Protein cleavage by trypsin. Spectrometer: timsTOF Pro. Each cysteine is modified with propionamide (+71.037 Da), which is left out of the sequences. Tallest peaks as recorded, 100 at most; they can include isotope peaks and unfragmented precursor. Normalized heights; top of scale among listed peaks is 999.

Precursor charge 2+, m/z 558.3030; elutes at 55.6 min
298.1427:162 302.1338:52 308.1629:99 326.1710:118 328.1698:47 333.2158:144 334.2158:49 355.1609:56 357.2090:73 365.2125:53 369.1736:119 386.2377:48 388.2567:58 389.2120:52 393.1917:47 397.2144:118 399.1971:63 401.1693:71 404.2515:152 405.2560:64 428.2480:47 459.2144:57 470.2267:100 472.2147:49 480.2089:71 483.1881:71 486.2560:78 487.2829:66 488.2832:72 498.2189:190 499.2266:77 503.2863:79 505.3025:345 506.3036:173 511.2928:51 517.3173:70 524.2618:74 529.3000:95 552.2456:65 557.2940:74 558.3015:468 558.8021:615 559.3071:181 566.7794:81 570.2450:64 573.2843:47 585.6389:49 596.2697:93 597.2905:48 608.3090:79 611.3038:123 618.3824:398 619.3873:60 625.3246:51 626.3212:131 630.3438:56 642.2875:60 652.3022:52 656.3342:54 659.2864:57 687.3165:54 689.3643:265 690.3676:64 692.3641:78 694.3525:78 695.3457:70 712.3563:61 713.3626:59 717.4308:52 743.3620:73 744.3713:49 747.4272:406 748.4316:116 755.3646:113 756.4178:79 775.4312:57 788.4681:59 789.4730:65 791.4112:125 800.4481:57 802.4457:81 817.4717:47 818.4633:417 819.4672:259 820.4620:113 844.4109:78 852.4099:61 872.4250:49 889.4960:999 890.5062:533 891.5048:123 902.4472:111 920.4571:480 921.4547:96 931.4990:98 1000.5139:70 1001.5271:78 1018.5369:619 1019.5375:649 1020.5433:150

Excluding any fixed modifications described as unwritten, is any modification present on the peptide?
Modifications to report: none.

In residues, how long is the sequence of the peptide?
A total of 11 residues.

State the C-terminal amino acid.
Lysine, written K.

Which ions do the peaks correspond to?
333.22 -> y3 +SVK; 404.25 -> y4 +A; 505.30 -> y5 +T; 618.38 -> y6 +I; 747.43 -> y7 +E; 818.46 -> y8 +A; 889.50 -> y9 +A; 1018.54 -> y10 +E; 298.14 -> b3 +PEA; 369.17 -> b4 +A; 498.22 -> b5 +E; 611.30 -> b6 +I; 712.36 -> b7 +T; 386.24 -> y4-H2O; 487.28 -> y5-H2O; 365.21 -> y7-H2O++; 800.45 -> y8-H2O; 1000.51 -> y10-H2O; 1001.53 -> y10-NH3; 480.21 -> b5-H2O; 694.35 -> b7-H2O; 852.41 -> b9-H2O; 470.23 -> a5; 558.30 -> precursor++; 401.17 -> int EAAE; 334.22 -> y3 isotope; 405.26 -> y4 isotope; 499.23 -> b5 isotope; 506.30 -> y5 isotope; 558.80 -> precursor++ isotope; 559.31 -> precursor++ 2nd isotope; 619.39 -> y6 isotope; 748.43 -> y7 isotope; 819.47 -> y8 isotope; 890.51 -> y9 isotope; 891.50 -> y9 2nd isotope; 1019.54 -> y10 isotope; 1020.54 -> y10 2nd isotope

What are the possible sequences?
PEAAEITASVK (prob. 0.99)

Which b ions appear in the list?
b3, b4, b5, b6 and b7.

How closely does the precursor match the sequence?
Taking 558.3008 as the calculated m/z, the error equals +4.0 ppm.

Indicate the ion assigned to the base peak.
The ion y9 accounts for m/z 889.4960: the last 9 residues (AAEITASVK), charge 1+.